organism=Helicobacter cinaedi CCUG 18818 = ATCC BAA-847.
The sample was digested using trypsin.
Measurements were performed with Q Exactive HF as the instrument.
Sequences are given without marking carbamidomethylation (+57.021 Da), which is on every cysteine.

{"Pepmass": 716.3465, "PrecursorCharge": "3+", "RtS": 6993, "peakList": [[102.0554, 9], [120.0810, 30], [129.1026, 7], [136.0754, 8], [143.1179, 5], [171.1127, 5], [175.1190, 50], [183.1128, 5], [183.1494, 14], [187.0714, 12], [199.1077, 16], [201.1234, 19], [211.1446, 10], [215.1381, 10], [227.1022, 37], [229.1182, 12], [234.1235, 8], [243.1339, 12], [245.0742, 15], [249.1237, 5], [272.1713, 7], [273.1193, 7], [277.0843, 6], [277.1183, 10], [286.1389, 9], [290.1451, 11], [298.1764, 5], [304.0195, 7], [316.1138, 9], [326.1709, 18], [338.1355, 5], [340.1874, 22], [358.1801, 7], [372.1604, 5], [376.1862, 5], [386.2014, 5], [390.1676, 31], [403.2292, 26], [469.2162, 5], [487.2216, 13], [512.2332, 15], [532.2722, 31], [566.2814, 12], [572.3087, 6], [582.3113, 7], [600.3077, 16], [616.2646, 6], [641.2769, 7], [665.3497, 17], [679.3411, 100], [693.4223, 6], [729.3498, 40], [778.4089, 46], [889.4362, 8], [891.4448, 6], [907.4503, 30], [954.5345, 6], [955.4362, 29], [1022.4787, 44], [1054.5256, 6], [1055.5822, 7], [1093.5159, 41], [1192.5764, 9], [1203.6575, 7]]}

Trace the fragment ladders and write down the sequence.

The precursor's neutral mass is 2146.018 Da, given m/z 716.3465 and charge 3+.

Stepping through the y ions from the C-terminus, beginning from water plus a proton (19.018):
y1 175.1190: +156.1012 = R
y2 290.1451: +115.0261 = D
y3 403.2292: +113.0841 = L/I
y4 532.2722: +129.0430 = E
y5 679.3411: +147.0689 = F
y6 778.4089: +99.0678 = V
y7 907.4503: +129.0414 = E
y8 1022.4787: +115.0284 = D
y9 1093.5159: +71.0372 = A
y10 1192.5764: +99.0605 = V
Gap from the last y ion to MH+: 954.45 = an unassigned stretch

b series from the N-terminal end, starting value H+ (1.007):
b2 243.1339: +242.1266 = a gap that may be E + L/I, or K + N (this step gives no order)
b3 390.1676: +147.0337 = M(+15.99)
b4 487.2216: +97.0540 = P
b5 600.3077: +113.0861 = L/I
b6 729.3498: +129.0421 = E
b8 955.4362: +226.0864 = a gap that may be E + P (this step gives no order)

Partial sequence: [242.1266 Da]M[Oxidation]PLE[226.0864 Da]VADEVFELDR. Leu and Ile weigh the same, so both are written L.

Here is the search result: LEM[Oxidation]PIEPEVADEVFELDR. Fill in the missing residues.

LE accounts for the 242.1266 gap (calc. 242.127).
PE accounts for the 226.0864 gap (calc. 226.095).
Total: 2146.014 Da calculated, 2146.018 Da from the precursor.

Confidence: 0.99
Peak assignments:
175.1190	y1+
290.1451	y2+
403.2292	y3+
532.2722	y4+
679.3411	y5+
778.4089	y6+
907.4503	y7+
1022.4787	y8+
1093.5159	y9+
1192.5764	y10+
243.1339	b2+
390.1676	b3+
487.2216	b4+
600.3077	b5+
729.3498	b6+
955.4362	b8+
273.1193	y2-NH3+
386.2014	y3-NH3+
889.4362	y7-H2O+
326.1709	b3-CH4SO+
372.1604	b3-H2O+
469.2162	b4-H2O+
665.3497	b6-CH4SO+
891.4448	b8-CH4SO+
215.1381	a2+
572.3087	a5+
143.1179	VA-CO internal
171.1127	VA internal
183.1494	PI-CO internal
187.0714	AD internal
199.1077	EP-CO internal
201.1234	EV-CO internal
211.1446	PI internal
227.1022	EP internal
229.1182	EV internal
245.0742	DE internal
249.1237	FE-CO internal
277.0843	EM[Oxidation] internal
277.1183	FE internal
286.1389	VAD internal
316.1138	ADE internal
340.1874	PIE internal
358.1801	M[Oxidation]PI internal
376.1862	EVF internal
512.2332	PEVAD internal
566.2814	PIEPE internal
641.2769	PEVADE internal
102.0554	immonium E
120.0810	immonium F